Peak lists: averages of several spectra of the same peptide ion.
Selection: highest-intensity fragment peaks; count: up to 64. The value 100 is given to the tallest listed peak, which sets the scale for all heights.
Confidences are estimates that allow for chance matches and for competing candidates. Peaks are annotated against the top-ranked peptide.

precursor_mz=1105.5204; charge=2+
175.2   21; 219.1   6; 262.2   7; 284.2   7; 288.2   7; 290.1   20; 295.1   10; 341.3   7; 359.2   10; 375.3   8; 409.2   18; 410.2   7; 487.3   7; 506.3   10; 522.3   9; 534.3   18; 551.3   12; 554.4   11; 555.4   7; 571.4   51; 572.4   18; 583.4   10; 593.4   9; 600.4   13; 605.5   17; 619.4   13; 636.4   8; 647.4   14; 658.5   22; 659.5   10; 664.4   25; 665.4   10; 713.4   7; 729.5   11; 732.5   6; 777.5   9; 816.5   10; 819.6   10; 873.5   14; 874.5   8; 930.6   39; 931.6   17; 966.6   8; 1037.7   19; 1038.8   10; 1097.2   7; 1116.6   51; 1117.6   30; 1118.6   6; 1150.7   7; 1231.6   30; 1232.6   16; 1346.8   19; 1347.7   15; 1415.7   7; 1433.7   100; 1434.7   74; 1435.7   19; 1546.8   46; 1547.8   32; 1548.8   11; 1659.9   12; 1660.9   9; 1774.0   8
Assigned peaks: 175.2 [y(1) +R] | 288.2 [y(2) +I] | 571.4 [y(4) +PW] | 658.5 [y(5) +S] | 729.5 [y(6) +A] | 816.5 [y(7) +S] | 873.5 [y(8) +G] | 930.6 [y(9) +G] | 1116.6 [y(10) +W] | 1231.6 [y(11) +D] | 1346.8 [y(12) +D] | 1433.7 [y(13) +S] | 1546.8 [y(14) +I] | 1659.9 [y(15) +L] | 1774.0 [y(16) +N] | 290.1 [b(3) +ASM] | 551.3 [b(5) +FN] | 664.4 [b(6) +L] | 777.5 [b(7) +I] | 554.4 [y(4)-NH3] | 1415.7 [y(13)-H2O] | 534.3 [b(5)-NH3] | 647.4 [b(6)-NH3] | 262.2 [a(3)] | 409.2 [a(4)] | 636.4 [a(6)] | 572.4 [y(4) iso1] | 659.5 [y(5) iso1] | 665.4 [b(6) iso1] | 874.5 [y(8) iso1] | 931.6 [y(9) iso1] | 1117.6 [y(10) iso1] | 1232.6 [y(11) iso1] | 1347.7 [y(12) iso1] | 1434.7 [y(13) iso1] | 1547.8 [y(14) iso1] | 1660.9 [y(15) iso1]
Candidate: ASMFNLISDDWGGSASPWIR
Conf.: very strong, 99%
Could also be: -
Theoretical neutral mass: 2209.0262 Da; Matched intensity: 76%; Cleavages seen: 16 of 19

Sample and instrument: Sampled organism(s): Zea mays. Fragmentation | HCD. The fragment scans are low resolution (about ±0.5 m/z).